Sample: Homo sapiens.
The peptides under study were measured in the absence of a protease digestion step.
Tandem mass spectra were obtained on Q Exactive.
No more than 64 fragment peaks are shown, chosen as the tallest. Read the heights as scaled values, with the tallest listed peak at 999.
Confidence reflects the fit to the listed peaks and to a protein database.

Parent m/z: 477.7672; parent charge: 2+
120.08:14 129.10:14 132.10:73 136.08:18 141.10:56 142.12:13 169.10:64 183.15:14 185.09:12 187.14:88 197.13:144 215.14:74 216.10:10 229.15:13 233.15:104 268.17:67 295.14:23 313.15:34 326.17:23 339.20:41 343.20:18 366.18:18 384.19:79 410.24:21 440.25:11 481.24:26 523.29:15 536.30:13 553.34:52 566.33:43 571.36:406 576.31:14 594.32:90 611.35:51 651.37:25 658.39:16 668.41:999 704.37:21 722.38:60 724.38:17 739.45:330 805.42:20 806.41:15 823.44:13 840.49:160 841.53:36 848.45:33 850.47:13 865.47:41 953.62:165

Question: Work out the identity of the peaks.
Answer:
mz,ion
132.10,y1 +I
233.15,y2 +T
169.10,b2 +AP
384.19,b4 +SQ
481.24,b5 +P
594.32,b6 +L
722.38,b7 +Q
823.44,b8 +T
215.14,y2-H2O
343.20,y3-H2O
553.34,y5-H2O
865.47,y8-H2O
366.18,b4-H2O
576.31,b6-H2O
704.37,b7-H2O
805.42,b8-H2O
806.41,b8-NH3
141.10,a2
566.33,a6
295.14,int PSQ-H2O
313.15,int PSQ
339.20,int QPL
523.29,int PSQPL

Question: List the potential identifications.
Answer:
  APSQPLQTI, probable, 95%